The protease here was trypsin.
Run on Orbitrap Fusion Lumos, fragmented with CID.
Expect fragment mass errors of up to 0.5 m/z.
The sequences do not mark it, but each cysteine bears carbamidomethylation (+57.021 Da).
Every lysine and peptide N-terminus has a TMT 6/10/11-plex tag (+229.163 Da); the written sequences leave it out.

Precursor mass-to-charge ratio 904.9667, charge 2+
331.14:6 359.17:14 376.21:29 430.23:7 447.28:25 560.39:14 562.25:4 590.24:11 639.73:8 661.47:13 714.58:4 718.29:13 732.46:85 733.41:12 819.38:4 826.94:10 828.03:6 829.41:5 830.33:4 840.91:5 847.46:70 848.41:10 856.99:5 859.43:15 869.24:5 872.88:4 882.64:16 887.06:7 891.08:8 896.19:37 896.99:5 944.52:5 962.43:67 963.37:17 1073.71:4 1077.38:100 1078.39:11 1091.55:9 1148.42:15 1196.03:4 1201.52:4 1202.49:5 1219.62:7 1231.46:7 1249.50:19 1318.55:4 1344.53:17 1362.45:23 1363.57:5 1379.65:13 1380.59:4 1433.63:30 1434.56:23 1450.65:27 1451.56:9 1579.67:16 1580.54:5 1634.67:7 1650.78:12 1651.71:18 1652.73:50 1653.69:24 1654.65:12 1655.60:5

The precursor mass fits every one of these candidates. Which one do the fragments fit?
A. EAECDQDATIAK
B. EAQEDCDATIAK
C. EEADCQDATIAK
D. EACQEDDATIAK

D, which is EACQEDDATIAK. Count of matched b and y ions: 16 for A, 17 for B, 14 for C and 20 for D.

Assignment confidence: 99%
Peak assignments: 331.14 [a(1)], 359.17 [b(1)], 376.21 [y(1)], 447.28 [y(2)], 560.39 [y(3)], 562.25 [a(3)], 590.24 [b(3)], 661.47 [y(4)], 718.29 [b(4)], 732.46 [y(5)], 733.41 [y(5)+i], 819.38 [a(5)], 847.46 [y(6)], 848.41 [y(6)+i], 896.19 [prec-18^2], 944.52 [y(7)-18], 962.43 [y(7)], 963.37 [y(7)+i], 1077.38 [b(7)], 1078.39 [b(7)+i], 1091.55 [y(8)], 1148.42 [b(8)], 1201.52 [y(9)-18], 1202.49 [y(9)-17], 1219.62 [y(9)], 1231.46 [b(9)-18], 1249.50 [b(9)], 1344.53 [b(10)-18], 1362.45 [b(10)], 1363.57 [b(10)+i], 1379.65 [y(10)], 1380.59 [y(10)+i], 1433.63 [b(11)], 1434.56 [b(11)+i], 1450.65 [y(11)], 1451.56 [y(11)+i]